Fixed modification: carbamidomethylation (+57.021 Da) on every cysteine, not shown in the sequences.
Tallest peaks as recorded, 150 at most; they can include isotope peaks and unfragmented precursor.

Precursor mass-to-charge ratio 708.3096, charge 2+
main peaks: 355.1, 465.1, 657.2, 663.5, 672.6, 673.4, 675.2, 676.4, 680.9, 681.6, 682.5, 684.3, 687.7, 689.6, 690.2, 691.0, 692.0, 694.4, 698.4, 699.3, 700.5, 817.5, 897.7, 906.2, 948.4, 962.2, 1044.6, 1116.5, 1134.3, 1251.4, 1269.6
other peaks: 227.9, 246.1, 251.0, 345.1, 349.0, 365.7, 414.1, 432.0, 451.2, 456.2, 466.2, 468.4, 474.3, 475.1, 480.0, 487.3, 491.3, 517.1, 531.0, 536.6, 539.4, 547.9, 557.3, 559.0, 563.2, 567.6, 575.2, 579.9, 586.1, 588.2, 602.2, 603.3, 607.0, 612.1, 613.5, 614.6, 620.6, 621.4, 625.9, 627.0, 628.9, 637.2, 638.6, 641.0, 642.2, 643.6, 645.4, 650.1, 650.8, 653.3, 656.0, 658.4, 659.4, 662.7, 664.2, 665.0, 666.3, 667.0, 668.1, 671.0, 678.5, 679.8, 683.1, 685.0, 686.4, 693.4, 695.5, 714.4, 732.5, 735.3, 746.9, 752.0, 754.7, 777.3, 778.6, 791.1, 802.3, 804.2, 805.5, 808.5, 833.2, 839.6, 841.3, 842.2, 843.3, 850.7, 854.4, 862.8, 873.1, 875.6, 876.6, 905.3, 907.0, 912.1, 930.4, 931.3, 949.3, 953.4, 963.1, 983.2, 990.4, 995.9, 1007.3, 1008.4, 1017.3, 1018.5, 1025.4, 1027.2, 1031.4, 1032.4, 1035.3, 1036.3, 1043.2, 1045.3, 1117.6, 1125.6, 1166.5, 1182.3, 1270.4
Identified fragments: y6 at 714.4, y7 at 843.3, y8 at 930.4, y9 at 1044.6, b12 at 1269.6, b4-NH3 at 355.1, b7-H2O at 684.3, b12-H2O at 1251.4, precursor-H2O^2 at 699.3, b12 13C at 1270.4
Peptide candidates: {"TGNVNSEFSMN[Deamidated]SK": "likely"}
Observed mass: 1414.605 Da

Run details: Proteolysis: trypsin. Fragmentation used: CID. Fragment m/z values are accurate only to about 0.5.